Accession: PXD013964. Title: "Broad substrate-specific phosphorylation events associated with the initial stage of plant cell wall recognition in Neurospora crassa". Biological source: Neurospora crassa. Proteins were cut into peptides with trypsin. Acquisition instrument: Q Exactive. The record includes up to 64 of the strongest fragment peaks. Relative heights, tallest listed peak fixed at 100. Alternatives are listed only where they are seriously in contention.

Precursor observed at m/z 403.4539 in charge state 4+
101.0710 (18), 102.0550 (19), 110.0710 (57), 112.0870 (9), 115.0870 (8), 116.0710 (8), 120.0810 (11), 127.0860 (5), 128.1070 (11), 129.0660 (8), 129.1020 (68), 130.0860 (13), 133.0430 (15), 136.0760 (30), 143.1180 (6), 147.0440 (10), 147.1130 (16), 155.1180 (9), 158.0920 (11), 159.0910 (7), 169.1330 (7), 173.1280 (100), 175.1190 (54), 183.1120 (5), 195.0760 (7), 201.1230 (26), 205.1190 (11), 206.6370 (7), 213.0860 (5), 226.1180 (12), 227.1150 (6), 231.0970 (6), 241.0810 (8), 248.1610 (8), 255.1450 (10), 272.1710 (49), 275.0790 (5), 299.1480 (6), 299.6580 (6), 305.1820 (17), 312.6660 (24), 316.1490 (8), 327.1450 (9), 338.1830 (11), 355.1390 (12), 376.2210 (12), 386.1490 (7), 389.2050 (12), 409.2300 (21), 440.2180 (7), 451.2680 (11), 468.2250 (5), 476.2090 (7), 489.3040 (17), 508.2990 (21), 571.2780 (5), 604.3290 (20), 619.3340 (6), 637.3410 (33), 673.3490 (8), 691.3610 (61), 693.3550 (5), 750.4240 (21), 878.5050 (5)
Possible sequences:
* TVEEC(cam)NKIEVHPR [confident, 99%]
Molecular formula: C67H111N21O23S; Theoretical neutral mass: 1609.7882 Da; Error: -1.1 ppm; Share of listed intensity explained: 45%; Backbone bonds with an ion: 7 of 12; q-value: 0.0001; Protein match: 2-isopropylmalate synthase (leu-4, Q7SFM2); Species: Neurospora crassa
Interpreted peaks:
| m/z | ion |
|---|---|
| 173.1280 | a2 |
| 110.0710 | Imm-H |
| 175.1190 | y1 |
| 272.1710 | y2 |
| 637.3410 | y5 |
| 201.1230 | b2 |
| 508.2990 | y4 |
| 750.4240 | y6 |
| 409.2300 | y3 |
| 102.0550 | Imm-E |
| 133.0430 | Imm-C(cam) |
| 158.0920 | y1-NH3 |
| 205.1190 | y3²⁺ |
| 255.1450 | y2-NH3 |
| 112.0870 | Imm-R-NH3 |
| 619.3340 | y5-H2O |
| 183.1120 | b2-H2O |
| 275.0790 | int. C(cam)N |